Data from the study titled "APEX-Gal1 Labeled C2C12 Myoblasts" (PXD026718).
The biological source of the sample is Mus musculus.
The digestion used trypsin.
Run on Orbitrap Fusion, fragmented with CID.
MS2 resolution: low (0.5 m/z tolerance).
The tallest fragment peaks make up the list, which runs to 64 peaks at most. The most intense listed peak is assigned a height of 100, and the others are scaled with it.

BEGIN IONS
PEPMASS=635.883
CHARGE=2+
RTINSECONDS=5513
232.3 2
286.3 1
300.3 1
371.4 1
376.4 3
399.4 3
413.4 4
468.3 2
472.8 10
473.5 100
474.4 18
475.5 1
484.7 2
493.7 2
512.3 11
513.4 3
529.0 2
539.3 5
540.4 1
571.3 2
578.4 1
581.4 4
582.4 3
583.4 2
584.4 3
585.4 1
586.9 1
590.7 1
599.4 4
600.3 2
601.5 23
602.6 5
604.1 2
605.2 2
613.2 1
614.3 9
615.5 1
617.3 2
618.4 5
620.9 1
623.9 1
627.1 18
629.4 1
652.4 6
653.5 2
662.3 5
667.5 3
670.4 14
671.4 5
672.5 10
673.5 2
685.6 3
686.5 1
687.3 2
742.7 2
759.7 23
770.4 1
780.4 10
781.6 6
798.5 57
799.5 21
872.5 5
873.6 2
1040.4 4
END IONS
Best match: VDALLSAQPK(+229.16)
Match confidence: very strong
PTMs: a TMT 6/10/11-plex tag on K10
Molecular formula: C54[13C]4H100N13[15N]O17
Calculated mass: 1269.7495 Da
Intensity explained: 73%
Cleavages seen: 7 of 9
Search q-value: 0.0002
Measured neutral mass: 1269.751 Da
Order taken from the database: V1-D2, A3-L4
Assignments: 376.4 -> y1, 399.4 -> b4, 473.5 -> y2, 474.4 -> y2 M+1, 512.3 -> b5, 513.4 -> b5 M+1, 529.0 -> y8^2, 581.4 -> b6-H2O, 584.4 -> y3-NH3, 585.4 -> y3-NH3 M+1, 599.4 -> b6, 600.3 -> b6 M+1, 601.5 -> y3, 602.6 -> y3 M+1, 627.1 -> precursor-H2O^2, 652.4 -> b7-H2O, 653.5 -> b7-H2O M+1, 670.4 -> b7, 671.4 -> b7 M+1, 672.5 -> y4, 673.5 -> y4 M+1, 780.4 -> b8-H2O, 798.5 -> b8, 799.5 -> b8 M+1, 872.5 -> y6, 873.6 -> y6 M+1